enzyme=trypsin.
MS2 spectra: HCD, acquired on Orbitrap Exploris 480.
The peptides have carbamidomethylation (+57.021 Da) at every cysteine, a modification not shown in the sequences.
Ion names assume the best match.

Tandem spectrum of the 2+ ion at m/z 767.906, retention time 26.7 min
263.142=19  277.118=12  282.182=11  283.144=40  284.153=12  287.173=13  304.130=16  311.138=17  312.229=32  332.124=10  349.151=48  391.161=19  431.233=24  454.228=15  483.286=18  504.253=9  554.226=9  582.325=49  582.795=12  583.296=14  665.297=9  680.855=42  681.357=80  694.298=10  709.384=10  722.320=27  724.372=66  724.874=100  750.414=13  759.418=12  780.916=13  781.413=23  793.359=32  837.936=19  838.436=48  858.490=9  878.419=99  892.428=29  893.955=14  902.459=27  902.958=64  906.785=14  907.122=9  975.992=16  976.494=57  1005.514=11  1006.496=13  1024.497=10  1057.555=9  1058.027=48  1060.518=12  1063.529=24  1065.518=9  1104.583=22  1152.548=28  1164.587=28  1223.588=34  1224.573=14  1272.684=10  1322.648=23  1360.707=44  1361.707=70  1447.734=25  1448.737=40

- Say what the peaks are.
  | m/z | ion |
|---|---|
| 263.14 | y2 |
| 431.23 | y4 |
| 1024.50 | y9 |
| 1152.55 | y11 |
| 1223.59 | y12 |
| 1322.65 | y13 |
| 312.23 | b3 |
| 1005.51 | b10 |
| 1104.58 | b11 |
| 1272.68 | b13 |
| 878.42 | y8-NH3 |
| 282.18 | int. PAL |

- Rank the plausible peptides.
  VIVAGAENNHVPALM (prob. 0.99)

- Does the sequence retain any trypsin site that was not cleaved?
  Zero.